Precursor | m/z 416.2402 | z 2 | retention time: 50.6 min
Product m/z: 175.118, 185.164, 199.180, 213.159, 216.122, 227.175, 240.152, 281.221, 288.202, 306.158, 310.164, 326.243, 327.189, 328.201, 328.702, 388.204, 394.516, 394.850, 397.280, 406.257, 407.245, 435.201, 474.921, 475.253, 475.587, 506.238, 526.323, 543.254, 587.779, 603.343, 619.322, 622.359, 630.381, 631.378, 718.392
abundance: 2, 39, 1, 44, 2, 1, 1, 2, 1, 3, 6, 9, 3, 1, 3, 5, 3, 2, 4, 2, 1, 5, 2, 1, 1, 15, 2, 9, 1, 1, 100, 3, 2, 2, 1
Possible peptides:
1. IVIAEMR, 0.99
Precursor mass error: -3.1 ppm
Cleavages seen: 6 of 6
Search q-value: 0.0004
Observed mass: 830.466 Da
Peak assignments: 619.322 = y5, 213.159 = b2, 185.164 = a2, 506.238 = y4, 326.243 = b3, 310.164 = y5^2+, 435.201 = y3, 397.280 = b4, 306.158 = y2, 526.323 = b5, 175.118 = y1, 718.392 = y6

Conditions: The enzyme used for digestion was trypsin. Which instrument and fragmentation? LTQ Orbitrap Velos and CID.